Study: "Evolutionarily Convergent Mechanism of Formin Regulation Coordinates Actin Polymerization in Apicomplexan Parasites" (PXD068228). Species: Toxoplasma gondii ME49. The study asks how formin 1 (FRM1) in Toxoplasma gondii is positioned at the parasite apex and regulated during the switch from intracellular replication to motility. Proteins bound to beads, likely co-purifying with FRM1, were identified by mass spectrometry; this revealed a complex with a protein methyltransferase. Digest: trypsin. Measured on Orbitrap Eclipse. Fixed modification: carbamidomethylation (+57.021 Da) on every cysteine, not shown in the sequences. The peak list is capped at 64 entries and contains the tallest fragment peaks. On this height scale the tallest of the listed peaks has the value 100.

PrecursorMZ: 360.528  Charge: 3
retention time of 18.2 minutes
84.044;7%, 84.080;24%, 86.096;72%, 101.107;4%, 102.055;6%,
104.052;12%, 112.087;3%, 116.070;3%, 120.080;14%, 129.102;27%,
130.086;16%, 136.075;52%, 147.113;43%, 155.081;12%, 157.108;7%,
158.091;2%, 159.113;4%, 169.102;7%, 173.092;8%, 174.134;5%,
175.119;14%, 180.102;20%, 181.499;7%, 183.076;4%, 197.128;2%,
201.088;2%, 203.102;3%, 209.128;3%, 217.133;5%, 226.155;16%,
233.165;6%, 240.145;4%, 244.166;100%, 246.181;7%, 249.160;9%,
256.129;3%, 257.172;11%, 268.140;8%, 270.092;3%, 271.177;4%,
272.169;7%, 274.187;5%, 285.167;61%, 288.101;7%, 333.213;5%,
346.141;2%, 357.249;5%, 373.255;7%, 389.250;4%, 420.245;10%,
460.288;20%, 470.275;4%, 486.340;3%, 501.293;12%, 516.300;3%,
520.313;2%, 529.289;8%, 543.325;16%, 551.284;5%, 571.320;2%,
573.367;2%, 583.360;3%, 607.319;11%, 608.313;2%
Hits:
* RQPFMSSVK [99%]
Matched intensity: 36% | Bond coverage: 6 of 8 | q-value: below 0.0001 | Taxon: Toxoplasma gondii
Fragment matches: 285.167 (b2) | 147.113 (y1) | 129.102 (y1-H2O) | 84.080 (K-NH3 immonium) | 130.086 (y1-NH3) | 120.080 (F immonium) | 501.293 (a4) | 104.052 (M immonium) | 257.172 (a2) | 420.245 (y4) | 529.289 (b4) | 268.140 (b2-NH3) | 84.044 (Q-NH3 immonium) | 246.181 (y2) | 551.284 (y5) | 333.213 (y3) | 101.107 (K immonium) | 112.087 (R-NH3 immonium)